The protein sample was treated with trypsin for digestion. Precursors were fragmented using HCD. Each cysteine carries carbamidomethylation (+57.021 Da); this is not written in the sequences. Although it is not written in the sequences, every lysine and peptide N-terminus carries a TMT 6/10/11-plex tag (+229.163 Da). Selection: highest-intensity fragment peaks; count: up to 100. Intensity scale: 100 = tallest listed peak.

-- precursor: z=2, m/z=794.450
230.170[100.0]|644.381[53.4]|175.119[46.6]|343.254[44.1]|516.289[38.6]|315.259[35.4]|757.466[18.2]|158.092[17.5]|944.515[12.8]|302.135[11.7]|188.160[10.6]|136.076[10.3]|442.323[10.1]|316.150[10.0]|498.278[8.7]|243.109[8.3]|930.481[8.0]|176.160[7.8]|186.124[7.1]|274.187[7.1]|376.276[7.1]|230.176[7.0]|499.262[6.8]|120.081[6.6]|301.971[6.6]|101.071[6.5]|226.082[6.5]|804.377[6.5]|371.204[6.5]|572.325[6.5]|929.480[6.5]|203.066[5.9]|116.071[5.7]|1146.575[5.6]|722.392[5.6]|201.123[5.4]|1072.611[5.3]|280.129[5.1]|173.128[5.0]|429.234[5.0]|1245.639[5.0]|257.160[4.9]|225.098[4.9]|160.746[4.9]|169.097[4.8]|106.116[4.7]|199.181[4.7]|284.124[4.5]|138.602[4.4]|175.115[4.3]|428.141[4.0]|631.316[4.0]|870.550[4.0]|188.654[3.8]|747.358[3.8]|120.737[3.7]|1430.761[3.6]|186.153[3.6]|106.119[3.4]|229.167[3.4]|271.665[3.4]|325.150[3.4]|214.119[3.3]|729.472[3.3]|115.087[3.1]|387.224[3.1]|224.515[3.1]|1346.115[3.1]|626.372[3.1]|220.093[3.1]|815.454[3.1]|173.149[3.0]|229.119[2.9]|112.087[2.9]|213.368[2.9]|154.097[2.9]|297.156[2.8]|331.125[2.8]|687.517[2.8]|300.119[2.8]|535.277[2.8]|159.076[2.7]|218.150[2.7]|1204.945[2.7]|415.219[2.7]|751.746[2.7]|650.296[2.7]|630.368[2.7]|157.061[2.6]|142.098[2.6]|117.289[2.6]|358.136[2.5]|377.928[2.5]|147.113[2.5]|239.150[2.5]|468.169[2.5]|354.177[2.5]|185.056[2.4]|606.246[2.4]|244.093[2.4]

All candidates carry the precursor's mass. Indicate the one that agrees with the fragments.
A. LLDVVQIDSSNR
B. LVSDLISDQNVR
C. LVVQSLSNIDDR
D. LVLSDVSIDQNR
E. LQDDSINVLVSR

Answer: B
How many b and y ions does each candidate match? 3 for A, 13 for B, 5 for C, 6 for D and 3 for E.

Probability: 0.99
Marked peaks:
175.119 y1 +R
274.187 y2 +V
516.289 y4 +QN
631.316 y5 +D
944.515 y8 +LIS
1146.575 y10 +SD
1245.639 y11 +V
343.254 b1 +L
442.323 b2 +V
644.381 b4 +SD
757.466 b5 +L
870.550 b6 +I
1072.611 b8 +SD
158.092 y1-NH3
257.160 y2-NH3
371.204 y3-NH3
498.278 y4-H2O
499.262 y4-NH3
626.372 b4-H2O
315.259 a1
729.472 a5
173.128 internal IS-CO
185.056 internal SD-H2O
186.124 internal NV-CO
201.123 internal IS
203.066 internal SD
214.119 internal NV
229.119 internal DL
243.109 internal QN
244.093 internal DQ
284.124 internal VSD-H2O
302.135 internal VSD
316.150 internal SDL
331.125 internal SDQ
358.136 internal DQN
415.219 internal VSDL
429.234 internal SDLI
101.071 imm Q
112.087 imm R-NH3
230.170 tag ion